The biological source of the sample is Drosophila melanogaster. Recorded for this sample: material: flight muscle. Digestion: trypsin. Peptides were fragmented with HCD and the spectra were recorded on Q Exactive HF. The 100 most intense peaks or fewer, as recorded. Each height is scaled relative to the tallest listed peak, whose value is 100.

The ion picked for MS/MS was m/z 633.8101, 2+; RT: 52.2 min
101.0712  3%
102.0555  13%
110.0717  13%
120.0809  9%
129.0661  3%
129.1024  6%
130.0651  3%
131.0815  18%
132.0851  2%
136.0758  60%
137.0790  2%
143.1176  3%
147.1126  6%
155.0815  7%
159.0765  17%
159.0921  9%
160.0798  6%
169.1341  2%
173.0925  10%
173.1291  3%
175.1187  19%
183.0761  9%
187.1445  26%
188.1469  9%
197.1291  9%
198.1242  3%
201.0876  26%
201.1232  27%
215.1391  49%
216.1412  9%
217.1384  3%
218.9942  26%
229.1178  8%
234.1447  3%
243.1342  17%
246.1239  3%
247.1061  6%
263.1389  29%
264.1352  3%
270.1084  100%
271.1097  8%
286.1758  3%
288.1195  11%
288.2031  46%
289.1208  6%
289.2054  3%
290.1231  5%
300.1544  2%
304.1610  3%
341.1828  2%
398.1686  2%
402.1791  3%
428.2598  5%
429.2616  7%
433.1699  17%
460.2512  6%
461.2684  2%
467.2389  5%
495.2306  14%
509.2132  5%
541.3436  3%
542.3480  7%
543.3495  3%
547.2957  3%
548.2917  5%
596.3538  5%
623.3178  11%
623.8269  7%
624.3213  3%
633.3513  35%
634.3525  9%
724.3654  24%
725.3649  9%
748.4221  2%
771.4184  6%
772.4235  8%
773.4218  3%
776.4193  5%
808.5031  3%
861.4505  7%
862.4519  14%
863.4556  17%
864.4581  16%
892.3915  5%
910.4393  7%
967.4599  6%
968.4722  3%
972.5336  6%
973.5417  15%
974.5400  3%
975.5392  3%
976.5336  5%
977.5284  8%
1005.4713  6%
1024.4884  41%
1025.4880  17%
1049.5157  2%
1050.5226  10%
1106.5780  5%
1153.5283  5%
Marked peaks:
imm(E) 102.0555
imm(Y) 136.0758
imm(Y) isotope 137.0790
imm(W) 159.0921
y1 175.1187
a2 215.1391
a2 isotope 216.1412
b2 243.1342
y2 288.2031
y2 isotope 289.2054
b3 300.1544
internal-GGWT 402.1791
y4 460.2512
y5 623.3178
y5 isotope 624.3213
y6 724.3654
y6 isotope 725.3649
y7 910.4393
y8 967.4599
y9 1024.4884
y9 isotope 1025.4880
y10 1153.5283
Peptide: LEGGWTYGDIR 0.99
Formula: C57H83N15O18
Mass error: +1.3 ppm
Intensity explained: 33%
Backbone bonds with an ion: 9 of 10
Source protein: Ryanodine receptor (RyR, Q24498)
Position in protein: 2867-2877
Observed mass: 1265.606 Da
Order taken from the database: G8-D9